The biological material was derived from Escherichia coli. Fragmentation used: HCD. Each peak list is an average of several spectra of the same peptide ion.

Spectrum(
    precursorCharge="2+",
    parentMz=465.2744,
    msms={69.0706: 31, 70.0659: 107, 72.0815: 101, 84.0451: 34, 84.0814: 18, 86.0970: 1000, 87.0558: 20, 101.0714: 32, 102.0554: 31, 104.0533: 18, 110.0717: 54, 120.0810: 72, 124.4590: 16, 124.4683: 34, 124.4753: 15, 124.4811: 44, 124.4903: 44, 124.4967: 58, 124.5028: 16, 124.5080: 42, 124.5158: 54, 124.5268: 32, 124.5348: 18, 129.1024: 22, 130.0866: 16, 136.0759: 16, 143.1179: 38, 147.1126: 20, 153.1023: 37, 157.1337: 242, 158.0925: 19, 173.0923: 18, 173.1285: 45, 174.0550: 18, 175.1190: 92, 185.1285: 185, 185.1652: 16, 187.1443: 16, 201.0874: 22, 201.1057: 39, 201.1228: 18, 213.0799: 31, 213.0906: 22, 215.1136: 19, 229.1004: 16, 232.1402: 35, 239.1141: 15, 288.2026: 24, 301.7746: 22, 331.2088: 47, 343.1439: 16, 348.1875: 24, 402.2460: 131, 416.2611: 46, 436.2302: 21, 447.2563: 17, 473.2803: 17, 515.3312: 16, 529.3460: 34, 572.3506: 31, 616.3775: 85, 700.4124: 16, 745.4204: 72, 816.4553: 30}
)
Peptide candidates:
#1 IAESIQLR, 99%
Modifications: none
Theoretical neutral mass: 928.5342 Da
Share of listed intensity explained: 57%
Protein: Phosphoenolpyruvate carboxylase (ppc, P00864)
Taxon: Escherichia coli
Stretches of unproven order: none
Marked peaks:
175.12,y1
288.20,y2
416.26,y3
529.35,y4
616.38,y5
745.42,y6
816.46,y7
185.13,b2
158.09,y1-NH3
157.13,a2
173.09,internal AE-CO
173.13,internal SI-CO
201.09,internal AE
201.12,internal SI
84.05,imm. E-H2O
86.10,imm. L/I
101.07,imm. Q
102.06,imm. E